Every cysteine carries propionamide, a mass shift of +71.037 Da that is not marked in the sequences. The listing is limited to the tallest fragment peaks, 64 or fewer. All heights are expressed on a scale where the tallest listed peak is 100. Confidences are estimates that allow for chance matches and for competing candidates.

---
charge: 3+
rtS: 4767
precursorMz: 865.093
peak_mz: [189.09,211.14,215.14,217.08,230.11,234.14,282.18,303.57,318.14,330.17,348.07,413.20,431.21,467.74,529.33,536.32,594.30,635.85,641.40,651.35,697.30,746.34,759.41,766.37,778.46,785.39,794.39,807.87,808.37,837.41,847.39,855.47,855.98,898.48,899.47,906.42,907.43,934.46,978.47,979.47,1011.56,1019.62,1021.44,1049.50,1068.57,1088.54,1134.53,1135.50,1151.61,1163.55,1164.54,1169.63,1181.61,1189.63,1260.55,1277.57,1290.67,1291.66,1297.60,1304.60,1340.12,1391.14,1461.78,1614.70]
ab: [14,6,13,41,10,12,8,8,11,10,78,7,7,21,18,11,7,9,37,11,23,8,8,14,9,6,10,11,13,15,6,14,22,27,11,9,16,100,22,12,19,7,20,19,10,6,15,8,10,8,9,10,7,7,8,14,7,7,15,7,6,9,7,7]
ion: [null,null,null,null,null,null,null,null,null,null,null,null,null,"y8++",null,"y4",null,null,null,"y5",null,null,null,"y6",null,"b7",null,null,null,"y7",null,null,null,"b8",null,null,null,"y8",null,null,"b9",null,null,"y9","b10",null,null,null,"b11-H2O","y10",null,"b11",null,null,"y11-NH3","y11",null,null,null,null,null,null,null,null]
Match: FLTHTQGLLGTFNNDPADDFTLR (confident)
Chemical formula: C116H173N31O37
Intensity explained: 32%
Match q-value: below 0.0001
From protein: Sushi domain containing 2 (SUSD2, F1MSE7)
Measured neutral mass: 2592.257 Da

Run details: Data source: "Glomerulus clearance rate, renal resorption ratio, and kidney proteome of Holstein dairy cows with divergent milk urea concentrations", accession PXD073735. Material from Bos taurus was analysed. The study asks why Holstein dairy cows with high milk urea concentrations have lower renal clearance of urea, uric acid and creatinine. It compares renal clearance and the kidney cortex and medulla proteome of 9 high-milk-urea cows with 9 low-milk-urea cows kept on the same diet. Sample conditions: strain: German Holstein; material: kidney cortex and medulla; medium: total mixed ration, 15% crude protein. Enzyme used for proteolysis: trypsin. Source instrument: Q Exactive HF.